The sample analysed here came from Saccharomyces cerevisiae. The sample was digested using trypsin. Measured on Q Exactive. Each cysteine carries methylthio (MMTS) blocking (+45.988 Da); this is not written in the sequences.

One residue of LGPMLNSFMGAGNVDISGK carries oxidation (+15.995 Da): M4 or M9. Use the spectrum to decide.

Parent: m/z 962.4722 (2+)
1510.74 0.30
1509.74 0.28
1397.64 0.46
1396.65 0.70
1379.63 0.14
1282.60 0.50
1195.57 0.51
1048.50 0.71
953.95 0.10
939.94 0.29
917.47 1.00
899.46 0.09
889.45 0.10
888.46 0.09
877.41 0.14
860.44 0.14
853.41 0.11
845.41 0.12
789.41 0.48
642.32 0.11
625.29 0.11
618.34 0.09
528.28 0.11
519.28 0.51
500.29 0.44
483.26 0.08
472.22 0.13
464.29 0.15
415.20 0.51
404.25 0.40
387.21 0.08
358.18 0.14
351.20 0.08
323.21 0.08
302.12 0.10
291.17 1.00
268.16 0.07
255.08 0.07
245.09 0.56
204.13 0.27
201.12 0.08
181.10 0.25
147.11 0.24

Putting the modification on M4 matches b4 at 415.20, y11 at 1048.50 and y14 at 1396.65; putting it on M9 does not. The site of modification is M4; the peptide is LGPM(+15.99)LNSFMGAGNVDISGK.

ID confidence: 0.99
Interpreted peaks:
y10 917.47
y3 291.17
y11 1048.50
y14 1396.65
int. PM(+15.99) 245.09
y5 519.28
b4 415.20
y12 1195.57
y13 1282.60
y8 789.41
a5 500.29
y4 404.25
y15 iso1 1510.74
y15 1509.74
y2 204.13
y1 147.11
b5-CH4SO 464.29
y14-NH3 1379.63
y17++ 877.41
int. PM(+15.99)L 358.18
y9 860.44
int. PM(+15.99)LN 472.22
y17-CH4SO++ 845.41
b6-NH3 625.29
b5 528.28
b6 642.32
int. GPM(+15.99) 302.12
parent-NH3++ 953.95
y10-H2O 899.46
y6 618.34
int. IS 201.12
b4-CH4SO 351.20
b3 268.16